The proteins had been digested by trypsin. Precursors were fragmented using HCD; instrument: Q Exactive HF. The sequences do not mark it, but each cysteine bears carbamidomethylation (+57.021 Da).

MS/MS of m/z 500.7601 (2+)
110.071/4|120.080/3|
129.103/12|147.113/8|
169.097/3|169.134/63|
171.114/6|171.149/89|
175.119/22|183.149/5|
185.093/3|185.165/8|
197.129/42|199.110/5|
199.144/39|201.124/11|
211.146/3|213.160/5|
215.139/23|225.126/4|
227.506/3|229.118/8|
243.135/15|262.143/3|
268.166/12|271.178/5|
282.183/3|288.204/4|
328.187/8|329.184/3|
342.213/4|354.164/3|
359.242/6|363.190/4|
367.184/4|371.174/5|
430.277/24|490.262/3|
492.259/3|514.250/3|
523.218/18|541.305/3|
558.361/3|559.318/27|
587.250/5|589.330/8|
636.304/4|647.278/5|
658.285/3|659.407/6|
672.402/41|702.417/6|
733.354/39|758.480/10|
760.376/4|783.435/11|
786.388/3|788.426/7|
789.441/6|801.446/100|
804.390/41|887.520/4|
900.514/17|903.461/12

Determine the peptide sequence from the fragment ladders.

The neutral mass calculated from the precursor m/z 500.7601 and charge 2+ is 999.506 Da.

y ladder (C-terminus first), start = water + proton (19.018):
y1 147.113: +128.095 = K
y2 262.143: +115.030 = D
y3 363.190: +101.047 = T
y4 523.218: +160.028 = C(+57.02)
y5 636.304: +113.086 = L/I
y6 733.354: +97.050 = P
y7 804.390: +71.036 = A
y8 903.461: +99.071 = V
Last y ion to whole peptide (MH+): 97.05 = P

In the b series, reading runs from the N-terminus and begins at a proton (1.007):
b2 197.129: +196.122 = a mass that would fit P + V
b3 268.166: +71.037 = A

Answer: the peptide is PVAPICTDK, with calculated mass 999.506 Da. The mass differences alone cannot distinguish L from I.

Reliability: 99%
Ions assigned: 169.134 = a2, 197.129 = b2, 804.390 = y7, 733.354 = y6, 523.218 = y4, 129.103 = y1-18, 903.461 = y8, 268.166 = b3, 147.113 = y1, 371.174 = internal PIC, 587.250 = internal PICTD, 636.304 = y5, 367.184 = y6^2, 363.190 = y3, 786.388 = y7-18, 262.143 = y2, 282.183 = internal API